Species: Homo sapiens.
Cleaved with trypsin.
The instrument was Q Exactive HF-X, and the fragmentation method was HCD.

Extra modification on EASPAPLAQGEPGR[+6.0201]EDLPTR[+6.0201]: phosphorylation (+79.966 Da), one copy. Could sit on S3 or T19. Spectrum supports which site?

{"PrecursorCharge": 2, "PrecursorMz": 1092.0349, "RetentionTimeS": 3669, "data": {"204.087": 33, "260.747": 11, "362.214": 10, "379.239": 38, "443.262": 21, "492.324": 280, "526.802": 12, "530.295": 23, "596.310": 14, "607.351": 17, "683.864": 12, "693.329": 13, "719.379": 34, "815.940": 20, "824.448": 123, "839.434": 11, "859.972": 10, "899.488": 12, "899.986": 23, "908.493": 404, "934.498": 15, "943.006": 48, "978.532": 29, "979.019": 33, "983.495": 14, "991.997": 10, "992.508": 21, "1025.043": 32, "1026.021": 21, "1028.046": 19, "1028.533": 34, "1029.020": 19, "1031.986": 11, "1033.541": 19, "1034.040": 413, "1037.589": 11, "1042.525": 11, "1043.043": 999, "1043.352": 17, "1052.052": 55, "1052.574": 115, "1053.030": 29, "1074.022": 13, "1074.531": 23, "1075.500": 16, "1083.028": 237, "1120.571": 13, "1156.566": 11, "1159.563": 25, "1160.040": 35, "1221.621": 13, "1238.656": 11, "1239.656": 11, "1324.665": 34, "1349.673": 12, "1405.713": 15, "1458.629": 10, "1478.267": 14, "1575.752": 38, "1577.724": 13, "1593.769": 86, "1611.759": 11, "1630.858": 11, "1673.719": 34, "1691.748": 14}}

The position is S3, as in EAS[+79.9663]PAPLAQGEPGR[+6.0201]EDLPTR[+6.0201]. The ions y4 at 492.324, y15^2 at 824.448 and y17^2 at 908.493 fit S3 and not T19.

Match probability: 99%
Ion assignments: y3 379.24 | y4 492.32 | y5 607.35 | y11 1238.66 | y12^2 683.86 | y13^2 719.38 | y15^2 824.45 | y16^2 859.97 | y17^2 908.49 | y18^2 992.00 | b16 1691.75 | y3-NH3 362.21 | y11-NH3 1221.62 | y15-NH3 1630.86 | y15-NH3^2 815.94 | y17-H2O^2 899.49 | y17-NH3^2 899.99 | y18-H3PO4^2 943.01 | y19-H3PO4^2 978.53 | b16-H3PO4 1593.77 | b16-H2O 1673.72 | p-H3PO4^2 1043.04 | p-H2O^2 1083.03 | y11+i 1239.66